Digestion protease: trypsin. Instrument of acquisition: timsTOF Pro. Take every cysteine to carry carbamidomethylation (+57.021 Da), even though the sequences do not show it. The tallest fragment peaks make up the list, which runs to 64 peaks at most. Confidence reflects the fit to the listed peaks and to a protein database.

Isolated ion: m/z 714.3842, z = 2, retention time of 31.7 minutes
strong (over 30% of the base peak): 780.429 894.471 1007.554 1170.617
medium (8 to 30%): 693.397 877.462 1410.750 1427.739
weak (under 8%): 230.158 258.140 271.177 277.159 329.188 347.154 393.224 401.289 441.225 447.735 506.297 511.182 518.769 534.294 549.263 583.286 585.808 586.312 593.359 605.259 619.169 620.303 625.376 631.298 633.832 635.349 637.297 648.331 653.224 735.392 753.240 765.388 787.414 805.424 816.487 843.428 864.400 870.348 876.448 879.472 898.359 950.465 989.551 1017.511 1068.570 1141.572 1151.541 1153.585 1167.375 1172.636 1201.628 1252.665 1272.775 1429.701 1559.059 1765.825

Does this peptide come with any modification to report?
No.

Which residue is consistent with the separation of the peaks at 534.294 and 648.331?
The separation is 114.037, consistent with asparagine (N) at residue mass 114.043.

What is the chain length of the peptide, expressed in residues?
12 residues long.

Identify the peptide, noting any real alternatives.
SAVYLNSYELLR
Match confidence: 0.99

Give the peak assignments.
258.140 [b3], 271.177 [y2-NH3], 401.289 [y3], 447.735 [y7 2+], 506.297 [a5], 534.294 [b5], 585.808 [y9 2+], 635.349 [y10 2+], 648.331 [b6], 693.397 [y5], 780.429 [y6], 876.448 [y7-H2O], 894.471 [y7], 989.551 [y8-H2O], 1007.554 [y8], 1153.585 [y9-NH3], 1170.617 [y9], 1252.665 [y10-NH3]